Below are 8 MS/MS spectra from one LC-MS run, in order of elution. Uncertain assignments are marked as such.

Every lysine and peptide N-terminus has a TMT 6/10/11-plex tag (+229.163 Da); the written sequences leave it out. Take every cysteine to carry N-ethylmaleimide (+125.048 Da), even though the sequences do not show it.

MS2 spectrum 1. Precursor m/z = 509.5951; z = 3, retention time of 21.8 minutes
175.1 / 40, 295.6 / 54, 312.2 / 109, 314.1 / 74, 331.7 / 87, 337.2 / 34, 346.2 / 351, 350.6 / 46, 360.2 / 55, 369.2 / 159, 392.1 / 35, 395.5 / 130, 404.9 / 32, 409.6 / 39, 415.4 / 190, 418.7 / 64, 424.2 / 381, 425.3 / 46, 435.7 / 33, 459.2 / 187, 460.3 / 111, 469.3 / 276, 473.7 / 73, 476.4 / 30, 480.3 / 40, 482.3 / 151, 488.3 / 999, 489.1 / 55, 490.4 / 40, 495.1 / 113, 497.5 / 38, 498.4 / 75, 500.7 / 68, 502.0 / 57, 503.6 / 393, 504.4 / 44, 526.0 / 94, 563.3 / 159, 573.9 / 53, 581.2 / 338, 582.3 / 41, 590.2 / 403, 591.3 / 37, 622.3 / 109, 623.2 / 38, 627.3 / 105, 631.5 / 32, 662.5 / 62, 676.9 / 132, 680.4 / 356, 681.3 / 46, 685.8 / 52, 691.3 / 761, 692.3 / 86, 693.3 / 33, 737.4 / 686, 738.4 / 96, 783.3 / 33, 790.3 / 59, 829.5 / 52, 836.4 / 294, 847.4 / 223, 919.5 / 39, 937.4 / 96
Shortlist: {"SYTVGVTMM(ox)HR": "90%", "SYTVGVTM(ox)MHR": "10%"}
These differ only in where the modification sits.
Modified residues: oxidation on M9
Cleavages seen: 9 of 10
Taxon: Mus musculus
Labelled peaks under the best match:
175.1 y1
312.2 y2
459.2 y3
590.2 y4
295.6 y4++
691.3 y5
346.2 y5++
790.3 y6
395.5 y6++
847.4 y7
424.2 y7++
473.7 y8++
480.3 b2
581.2 b3
680.4 b4
737.4 b5
369.2 b5++
836.4 b6
418.7 b6++
937.4 b7
469.3 b7++
676.9 b10++
415.4 y7-H2O++
563.3 b3-H2O
360.2 b5-H2O++
919.5 b7-H2O
526.0 b8-H2O++
503.6 precursor-H2O+++
582.3 b3 13C
591.3 y4 13C
681.3 b4 13C
692.3 y5 13C
738.4 b5 13C

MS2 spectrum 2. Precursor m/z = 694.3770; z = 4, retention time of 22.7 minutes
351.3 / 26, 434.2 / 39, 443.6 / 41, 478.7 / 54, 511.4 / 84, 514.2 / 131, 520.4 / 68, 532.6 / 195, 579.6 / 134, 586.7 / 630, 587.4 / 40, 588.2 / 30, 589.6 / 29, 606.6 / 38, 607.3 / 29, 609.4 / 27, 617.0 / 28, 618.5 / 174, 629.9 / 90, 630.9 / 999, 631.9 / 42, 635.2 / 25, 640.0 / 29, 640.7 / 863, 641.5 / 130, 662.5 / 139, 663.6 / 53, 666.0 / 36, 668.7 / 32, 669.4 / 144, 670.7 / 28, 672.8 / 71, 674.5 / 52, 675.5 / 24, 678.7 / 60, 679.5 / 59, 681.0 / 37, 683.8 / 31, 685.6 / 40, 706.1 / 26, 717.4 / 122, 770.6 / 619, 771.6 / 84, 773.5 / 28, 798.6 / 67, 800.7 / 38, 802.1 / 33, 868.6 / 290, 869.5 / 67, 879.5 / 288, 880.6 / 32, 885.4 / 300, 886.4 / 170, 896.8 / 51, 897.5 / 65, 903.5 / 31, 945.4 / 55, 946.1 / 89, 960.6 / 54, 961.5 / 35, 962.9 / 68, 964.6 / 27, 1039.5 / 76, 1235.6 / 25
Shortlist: {"SSPPATDPGPVPSSPSQEPPTKR": "99%"}
Modified residues: only the fixed ones
Cleavages seen: 6 of 22
Taxon: Mus musculus
Labelled peaks:
532.6 y2
586.7 y8++
770.6 y12++
868.6 y14++
579.6 y14+++
630.9 y16+++
669.4 b5
885.4 b7
1039.5 b9
1235.6 b11
618.5 b11++
964.6 b8-H2O
514.2 y12+++ or y2-H2O
886.4 b7 13C

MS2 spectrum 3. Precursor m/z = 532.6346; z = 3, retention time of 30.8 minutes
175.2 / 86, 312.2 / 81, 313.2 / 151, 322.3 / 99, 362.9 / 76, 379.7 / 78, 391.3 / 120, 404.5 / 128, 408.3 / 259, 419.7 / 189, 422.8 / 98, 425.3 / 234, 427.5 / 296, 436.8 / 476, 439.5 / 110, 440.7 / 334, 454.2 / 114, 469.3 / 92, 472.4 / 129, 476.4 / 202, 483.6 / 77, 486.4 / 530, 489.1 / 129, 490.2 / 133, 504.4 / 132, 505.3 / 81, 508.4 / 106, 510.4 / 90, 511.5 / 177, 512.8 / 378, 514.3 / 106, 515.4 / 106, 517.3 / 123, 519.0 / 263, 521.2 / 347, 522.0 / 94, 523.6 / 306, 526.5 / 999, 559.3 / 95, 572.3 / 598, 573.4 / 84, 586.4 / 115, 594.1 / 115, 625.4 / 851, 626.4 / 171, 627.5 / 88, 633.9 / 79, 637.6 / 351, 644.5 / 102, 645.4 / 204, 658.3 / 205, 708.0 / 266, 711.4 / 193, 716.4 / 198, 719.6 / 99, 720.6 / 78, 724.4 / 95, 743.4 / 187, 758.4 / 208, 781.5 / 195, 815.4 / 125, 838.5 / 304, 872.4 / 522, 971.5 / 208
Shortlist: {"SSPAWGGVVTLHR": "99%"}
Modified residues: only the fixed ones
Cleavages seen: 8 of 12
Labelled peaks:
175.2 y1
312.2 y2
425.3 y3
625.4 y5
313.2 y5++
724.4 y6
362.9 y6++
781.5 y7
391.3 y7++
838.5 y8
419.7 y8++
512.8 y9++
572.3 b4
758.4 b5
379.7 b5++
815.4 b6
872.4 b7
436.8 b7++
971.5 b8
486.4 b8++
586.4 b10++
711.4 b12++
633.9 b11-H2O++
408.3 b6++ or y3-NH3
573.4 b4 13C
626.4 y5 13C

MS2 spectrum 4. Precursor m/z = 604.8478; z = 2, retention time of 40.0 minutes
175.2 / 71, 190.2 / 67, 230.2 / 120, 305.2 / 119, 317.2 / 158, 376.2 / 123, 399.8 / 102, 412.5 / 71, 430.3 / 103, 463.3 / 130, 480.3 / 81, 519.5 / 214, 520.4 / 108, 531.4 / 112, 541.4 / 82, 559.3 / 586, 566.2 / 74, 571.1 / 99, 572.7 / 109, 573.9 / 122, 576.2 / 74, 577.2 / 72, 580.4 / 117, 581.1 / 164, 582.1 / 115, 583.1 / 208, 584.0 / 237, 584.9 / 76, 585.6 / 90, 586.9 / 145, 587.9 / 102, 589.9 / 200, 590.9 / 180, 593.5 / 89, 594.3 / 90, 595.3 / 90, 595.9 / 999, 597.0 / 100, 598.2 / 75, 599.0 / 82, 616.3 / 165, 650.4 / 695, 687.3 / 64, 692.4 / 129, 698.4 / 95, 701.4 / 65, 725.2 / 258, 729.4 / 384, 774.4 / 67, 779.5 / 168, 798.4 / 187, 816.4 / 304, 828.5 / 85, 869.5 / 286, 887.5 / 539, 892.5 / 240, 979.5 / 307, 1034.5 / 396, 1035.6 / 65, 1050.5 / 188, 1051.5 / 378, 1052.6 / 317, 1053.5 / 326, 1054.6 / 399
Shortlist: {"SLEGLSAFR": "99%"}
Modified residues: only the fixed ones
Cleavages seen: 8 of 8
Taxon: Mus musculus
Labelled peaks:
175.2 y1
480.3 y4
650.4 y6
779.5 y7
892.5 y8
317.2 b1
430.3 b2
559.3 b3
616.3 b4
729.4 b5
816.4 b6
887.5 b7
1034.5 b8
305.2 y2-NH3
463.3 y4-NH3
576.2 y5-NH3
541.4 b3-H2O
798.4 b6-H2O
869.5 b7-H2O
531.4 a3
701.4 a5
595.9 precursor-H2O++
1035.6 b8 13C

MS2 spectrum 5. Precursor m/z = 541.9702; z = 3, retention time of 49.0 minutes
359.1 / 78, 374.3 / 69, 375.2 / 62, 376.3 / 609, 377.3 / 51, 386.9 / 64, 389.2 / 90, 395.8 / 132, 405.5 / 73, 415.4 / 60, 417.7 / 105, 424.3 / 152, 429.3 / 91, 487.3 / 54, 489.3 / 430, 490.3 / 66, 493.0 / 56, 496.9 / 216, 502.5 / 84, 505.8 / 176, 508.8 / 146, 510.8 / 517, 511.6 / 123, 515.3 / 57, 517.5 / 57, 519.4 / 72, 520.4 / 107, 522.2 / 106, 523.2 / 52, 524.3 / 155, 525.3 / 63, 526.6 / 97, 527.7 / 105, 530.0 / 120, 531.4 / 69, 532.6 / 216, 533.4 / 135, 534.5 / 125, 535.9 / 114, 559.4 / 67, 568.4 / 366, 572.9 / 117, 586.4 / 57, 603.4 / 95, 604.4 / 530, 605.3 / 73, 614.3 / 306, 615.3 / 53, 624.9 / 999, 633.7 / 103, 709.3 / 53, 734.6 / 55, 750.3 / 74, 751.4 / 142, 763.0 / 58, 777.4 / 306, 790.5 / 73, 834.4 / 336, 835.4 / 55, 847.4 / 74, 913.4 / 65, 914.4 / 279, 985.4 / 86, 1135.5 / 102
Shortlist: {"GNGGVYGWDLK": "99%"}
Modified residues: only the fixed ones
Cleavages seen: 7 of 10
Taxon: Mus musculus
Labelled peaks:
376.3 y1
489.3 y2
604.4 y3
790.5 y4
395.8 y4++
847.4 y5
424.3 y5++
505.8 y6++
515.3 b4
614.3 b5
777.4 b6
389.2 b6++
834.4 b7
417.7 b7++
510.8 b8++
1135.5 b9
568.4 b9++
624.9 b10++
586.4 y3-H2O
496.9 y6-H2O++
603.4 y9-H2O++
559.4 b9-H2O++
377.3 y1 13C
490.3 y2 13C
605.3 y3 13C
615.3 b5 13C
835.4 b7 13C

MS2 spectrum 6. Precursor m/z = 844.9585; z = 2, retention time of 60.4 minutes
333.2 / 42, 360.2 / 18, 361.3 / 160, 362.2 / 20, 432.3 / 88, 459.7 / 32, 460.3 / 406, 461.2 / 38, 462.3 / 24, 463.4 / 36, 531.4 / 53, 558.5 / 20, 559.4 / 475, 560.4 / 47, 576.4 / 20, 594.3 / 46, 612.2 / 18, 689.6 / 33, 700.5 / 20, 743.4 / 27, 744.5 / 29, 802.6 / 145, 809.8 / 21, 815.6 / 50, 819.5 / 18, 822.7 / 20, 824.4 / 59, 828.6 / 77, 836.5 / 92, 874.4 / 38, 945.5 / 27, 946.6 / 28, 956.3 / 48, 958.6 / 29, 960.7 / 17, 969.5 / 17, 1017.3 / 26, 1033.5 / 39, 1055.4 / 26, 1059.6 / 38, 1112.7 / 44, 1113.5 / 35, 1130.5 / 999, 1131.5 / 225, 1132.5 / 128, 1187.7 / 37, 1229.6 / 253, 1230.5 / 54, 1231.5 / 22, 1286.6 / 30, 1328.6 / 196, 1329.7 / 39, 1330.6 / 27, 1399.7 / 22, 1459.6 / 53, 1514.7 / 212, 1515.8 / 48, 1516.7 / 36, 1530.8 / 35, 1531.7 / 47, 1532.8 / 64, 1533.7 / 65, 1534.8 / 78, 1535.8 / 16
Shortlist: {"MVVPSMANQVIDR": "99%"}
Modified residues: only the fixed ones
Cleavages seen: 12 of 12
Taxon: Mus musculus
Labelled peaks:
744.5 y6
815.6 y7
946.6 y8
1033.5 y9
1130.5 y10
1229.6 y11
1328.6 y12
361.3 b1
460.3 b2
559.4 b3
743.4 b5
874.4 b6
945.5 b7
1059.6 b8
1187.7 b9
1286.6 b10
1399.7 b11
1514.7 b12
1112.7 y10-H2O
333.2 a1
432.3 a2
531.4 a3
362.2 b1 13C
461.2 b2 13C
560.4 b3 13C
1131.5 y10 13C
1230.5 y11 13C
1329.7 y12 13C
1515.8 b12 13C

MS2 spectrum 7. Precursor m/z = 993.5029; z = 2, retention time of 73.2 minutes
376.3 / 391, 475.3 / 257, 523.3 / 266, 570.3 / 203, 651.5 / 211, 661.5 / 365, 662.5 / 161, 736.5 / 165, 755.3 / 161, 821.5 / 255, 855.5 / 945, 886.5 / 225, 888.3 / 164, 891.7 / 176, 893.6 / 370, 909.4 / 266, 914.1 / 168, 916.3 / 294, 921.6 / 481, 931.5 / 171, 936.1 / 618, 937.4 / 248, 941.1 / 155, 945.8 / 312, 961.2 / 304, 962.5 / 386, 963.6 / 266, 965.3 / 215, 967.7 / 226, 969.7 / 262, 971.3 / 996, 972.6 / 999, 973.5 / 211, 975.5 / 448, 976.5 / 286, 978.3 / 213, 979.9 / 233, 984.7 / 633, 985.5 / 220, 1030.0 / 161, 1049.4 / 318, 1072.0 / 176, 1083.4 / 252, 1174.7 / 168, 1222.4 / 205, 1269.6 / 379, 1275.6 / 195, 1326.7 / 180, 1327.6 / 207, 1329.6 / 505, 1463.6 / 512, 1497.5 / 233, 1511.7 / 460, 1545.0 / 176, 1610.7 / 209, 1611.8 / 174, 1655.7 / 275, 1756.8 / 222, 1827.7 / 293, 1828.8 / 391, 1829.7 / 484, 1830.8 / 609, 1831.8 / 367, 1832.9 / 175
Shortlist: {"TGTCGYCGLQFK": "99%"}
Modified residues: only the fixed ones
Cleavages seen: 9 of 11
Taxon: Mus musculus
Labelled peaks:
376.3 y1
523.3 y2
651.5 y3
821.5 y5
1049.4 y6
1269.6 y8
1497.5 y9
1655.7 y11
1222.4 b8
1463.6 b10
1610.7 b11
909.4 a6
984.7 precursor-H2O++
1611.8 b11 13C

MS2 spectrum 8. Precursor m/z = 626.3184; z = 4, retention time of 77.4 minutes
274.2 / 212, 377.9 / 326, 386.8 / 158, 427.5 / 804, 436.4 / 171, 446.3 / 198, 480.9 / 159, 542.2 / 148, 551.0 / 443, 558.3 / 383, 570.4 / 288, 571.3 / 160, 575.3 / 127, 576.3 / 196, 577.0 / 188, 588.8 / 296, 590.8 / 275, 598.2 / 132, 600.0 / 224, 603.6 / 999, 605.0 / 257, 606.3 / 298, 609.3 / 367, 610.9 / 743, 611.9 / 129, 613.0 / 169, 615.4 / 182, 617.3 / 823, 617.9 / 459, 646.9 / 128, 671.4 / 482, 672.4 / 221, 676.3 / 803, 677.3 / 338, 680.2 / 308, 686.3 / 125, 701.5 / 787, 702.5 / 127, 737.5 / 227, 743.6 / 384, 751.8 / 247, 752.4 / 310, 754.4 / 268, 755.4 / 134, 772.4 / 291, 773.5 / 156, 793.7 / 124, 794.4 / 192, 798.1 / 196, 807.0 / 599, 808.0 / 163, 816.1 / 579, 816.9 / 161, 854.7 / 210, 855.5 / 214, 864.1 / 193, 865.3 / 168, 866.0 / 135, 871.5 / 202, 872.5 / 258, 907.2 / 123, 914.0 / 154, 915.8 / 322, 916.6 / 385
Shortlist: {"ALMMESGTTMVGYQPQGDK": "60%", "something unlisted": "40%"}
Labelled peaks:
610.9 y9++
576.3 b9++
914.0 y15++ or b15++

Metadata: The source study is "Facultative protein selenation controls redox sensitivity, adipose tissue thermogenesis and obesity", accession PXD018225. The biological material was derived from Mus musculus. Protein cleavage by trypsin. Measured on LTQ Orbitrap Velos (CID). Fragment tolerance: 0.5 m/z.